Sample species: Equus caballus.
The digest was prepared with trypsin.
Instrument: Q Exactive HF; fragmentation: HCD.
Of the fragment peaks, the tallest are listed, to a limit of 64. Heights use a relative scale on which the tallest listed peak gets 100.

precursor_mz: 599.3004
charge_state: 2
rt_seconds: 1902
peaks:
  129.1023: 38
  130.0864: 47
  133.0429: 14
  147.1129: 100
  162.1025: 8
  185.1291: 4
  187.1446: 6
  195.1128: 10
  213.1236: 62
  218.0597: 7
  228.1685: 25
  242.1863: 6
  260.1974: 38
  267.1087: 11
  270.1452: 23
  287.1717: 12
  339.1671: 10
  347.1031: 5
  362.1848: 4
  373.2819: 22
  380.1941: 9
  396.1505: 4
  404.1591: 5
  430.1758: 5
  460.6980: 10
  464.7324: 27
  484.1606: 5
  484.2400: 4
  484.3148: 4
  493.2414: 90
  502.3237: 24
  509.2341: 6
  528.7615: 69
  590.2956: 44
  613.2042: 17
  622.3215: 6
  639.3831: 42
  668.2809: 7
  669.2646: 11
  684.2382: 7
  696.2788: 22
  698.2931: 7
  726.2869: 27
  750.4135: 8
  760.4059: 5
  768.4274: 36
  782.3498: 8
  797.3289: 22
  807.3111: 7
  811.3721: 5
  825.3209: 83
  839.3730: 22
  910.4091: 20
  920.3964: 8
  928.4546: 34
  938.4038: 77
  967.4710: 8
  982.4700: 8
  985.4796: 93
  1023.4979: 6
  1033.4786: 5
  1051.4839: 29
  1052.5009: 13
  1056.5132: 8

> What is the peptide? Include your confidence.
[Formyl]-IAGC[Carbamidomethyl]EHELLK [fairly confident, 90%]

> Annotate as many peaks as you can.
129.1023,y1-H2O
130.0864,y1-NH3
133.0429,immonium C(cam)
147.1129,y1
185.1291,a2
195.1128,b2-H2O
213.1236,b2
218.0597,int. GC[Carbamidomethyl]
242.1863,y2-H2O
260.1974,y2
267.1087,int. EH
270.1452,b3
347.1031,int. GC[Carbamidomethyl]E
362.1848,int. HEL-H2O
373.2819,y3
380.1941,int. HEL
396.1505,int. EHE
404.1591,b7-H2O++
430.1758,b4
460.6980,b8-H2O++
464.7324,y7++
484.1606,int. GC[Carbamidomethyl]EH
484.2400,y8-H2O++
484.3148,y4-H2O
493.2414,y8++
502.3237,y4
509.2341,int. EHEL
528.7615,y9++
590.2956,precursor-H2O++
639.3831,y5
668.2809,a6
696.2788,b6
750.4135,y6-H2O
768.4274,y6
797.3289,a7
807.3111,b7-H2O
825.3209,b7
910.4091,a8
920.3964,b8-H2O
928.4546,y7
938.4038,b8
967.4710,y8-H2O
985.4796,y8
1023.4979,a9
1033.4786,b9-H2O
1051.4839,b9
1056.5132,y9

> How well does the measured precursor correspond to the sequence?
The calculated m/z is 599.3003, so the error is +0.2 ppm.

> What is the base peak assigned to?
The ion y1 gives the peak at m/z 147.1129; it corresponds to the last residue (K), charge 1+.

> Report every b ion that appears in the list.
b2, b3, b4, b6, b7, b8 and b9.

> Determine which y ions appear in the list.
y1, y2, y3, y4, y5, y6, y7, y8 and y9.